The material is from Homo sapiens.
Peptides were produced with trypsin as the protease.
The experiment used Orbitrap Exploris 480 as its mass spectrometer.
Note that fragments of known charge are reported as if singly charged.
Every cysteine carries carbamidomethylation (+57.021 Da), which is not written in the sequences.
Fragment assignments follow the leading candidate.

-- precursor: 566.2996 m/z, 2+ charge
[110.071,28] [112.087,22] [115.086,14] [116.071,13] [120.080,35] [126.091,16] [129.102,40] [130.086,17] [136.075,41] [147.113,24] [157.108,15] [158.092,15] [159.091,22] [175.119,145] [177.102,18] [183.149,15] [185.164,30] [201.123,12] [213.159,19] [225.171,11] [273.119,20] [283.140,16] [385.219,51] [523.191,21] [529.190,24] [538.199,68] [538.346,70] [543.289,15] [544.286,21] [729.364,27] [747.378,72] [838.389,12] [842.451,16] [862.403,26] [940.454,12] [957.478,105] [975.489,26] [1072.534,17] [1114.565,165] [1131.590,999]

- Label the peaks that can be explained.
  112.087 -> immonium R-NH3, 157.108 -> y1-H2O, 158.092 -> y1-NH3, 159.091 -> immonium W, 175.119 -> y1, 273.119 -> y2-NH3, 385.219 -> b3, 543.289 -> b5, 729.364 -> b6, 747.378 -> y6, 842.451 -> b7, 862.403 -> y7, 940.454 -> b8-NH3, 957.478 -> b8, 975.489 -> y8, 1131.590 -> precursor

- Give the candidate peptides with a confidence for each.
  RIDTGWLDR
Confidence in the match: high